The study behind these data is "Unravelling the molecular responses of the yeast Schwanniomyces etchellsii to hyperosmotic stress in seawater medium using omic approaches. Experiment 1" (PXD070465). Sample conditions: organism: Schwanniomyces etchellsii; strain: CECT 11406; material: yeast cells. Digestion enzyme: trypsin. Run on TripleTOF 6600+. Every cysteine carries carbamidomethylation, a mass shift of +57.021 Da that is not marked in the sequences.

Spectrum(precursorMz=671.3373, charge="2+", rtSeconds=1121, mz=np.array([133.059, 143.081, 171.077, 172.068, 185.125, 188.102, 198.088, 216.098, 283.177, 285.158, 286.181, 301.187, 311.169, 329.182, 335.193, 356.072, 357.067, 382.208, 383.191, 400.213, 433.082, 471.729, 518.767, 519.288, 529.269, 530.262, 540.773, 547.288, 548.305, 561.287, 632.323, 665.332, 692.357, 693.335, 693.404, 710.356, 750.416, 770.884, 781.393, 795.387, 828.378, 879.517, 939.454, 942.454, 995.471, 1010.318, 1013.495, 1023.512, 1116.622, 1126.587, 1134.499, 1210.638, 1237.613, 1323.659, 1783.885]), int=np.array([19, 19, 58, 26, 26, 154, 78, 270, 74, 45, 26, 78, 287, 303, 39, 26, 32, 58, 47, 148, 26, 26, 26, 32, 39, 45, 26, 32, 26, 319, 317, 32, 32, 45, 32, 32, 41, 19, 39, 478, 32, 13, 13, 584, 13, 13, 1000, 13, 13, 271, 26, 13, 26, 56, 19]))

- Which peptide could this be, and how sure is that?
  NTIAFYAPETSK (0.99)

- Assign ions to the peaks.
  1013.495 y9, 942.454 y8, 795.387 y7, 561.287 y5, 632.323 y6, 329.182 b3, 311.169 b3-H2O, 1126.587 y10, 216.098 b2, 188.102 a2, 400.213 b4, 198.088 b2-H2O, 301.187 a3, 382.208 b4-H2O, 383.191 b4-NH3, 693.335 b6-NH3, 530.262 b5-NH3, 335.193 y3, 529.269 b5-H2O, 781.393 b7, 547.288 b5, 710.356 b6, 471.729 y8++, 995.471 y9-H2O

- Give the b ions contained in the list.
  b2, b3, b4, b5, b6 and b7.

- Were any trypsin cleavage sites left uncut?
  Zero missed sites.

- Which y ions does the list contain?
  y3, y5, y6, y7, y8, y9 and y10.